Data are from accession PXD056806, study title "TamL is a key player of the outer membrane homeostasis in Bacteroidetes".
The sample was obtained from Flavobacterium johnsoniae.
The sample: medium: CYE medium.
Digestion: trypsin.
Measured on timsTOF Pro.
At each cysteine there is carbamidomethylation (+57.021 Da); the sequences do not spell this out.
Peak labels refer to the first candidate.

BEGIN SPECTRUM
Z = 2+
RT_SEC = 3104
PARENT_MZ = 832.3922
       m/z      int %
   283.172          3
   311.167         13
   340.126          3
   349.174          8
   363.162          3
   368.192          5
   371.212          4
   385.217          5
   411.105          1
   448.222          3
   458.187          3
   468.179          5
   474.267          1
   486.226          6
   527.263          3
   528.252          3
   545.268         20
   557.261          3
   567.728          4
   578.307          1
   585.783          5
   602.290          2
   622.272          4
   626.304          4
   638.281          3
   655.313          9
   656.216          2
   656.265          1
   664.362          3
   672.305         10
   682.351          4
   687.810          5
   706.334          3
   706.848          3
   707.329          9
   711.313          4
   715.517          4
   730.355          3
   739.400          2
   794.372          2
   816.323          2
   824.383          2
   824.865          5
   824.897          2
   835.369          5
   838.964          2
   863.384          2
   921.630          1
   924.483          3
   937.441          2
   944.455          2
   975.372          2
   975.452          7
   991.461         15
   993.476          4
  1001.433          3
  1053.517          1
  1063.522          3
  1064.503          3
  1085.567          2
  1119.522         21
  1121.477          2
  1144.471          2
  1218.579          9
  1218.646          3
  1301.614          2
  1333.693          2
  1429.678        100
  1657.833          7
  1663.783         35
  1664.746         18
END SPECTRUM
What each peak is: y3 (349.174), y4 (486.226), y5 (672.305), y6 (835.369), y8 (991.461), y10 (1119.522), y11 (1218.579), y13 (1429.678), b5 (545.268), b6 (602.290), b8 (730.355), y13-H2O^2 (706.334), b5-H2O (527.263), b5-NH3 (528.252), b7-H2O (655.313), b10-NH3 (975.452), p (1663.783), internal-PNV (311.167), internal-HSD (340.126), internal-PNVG (368.192)
Suggested sequence: FSPNVGAGVYWHSDK, 99%
Formula: C77H106N20O22
Theoretical neutral mass: 1662.7791 Da
Intensity explained: 62%
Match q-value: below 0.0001
Observed mass: 1662.770 Da
Order taken from the database: F1-S2, P3-N4, S13-K15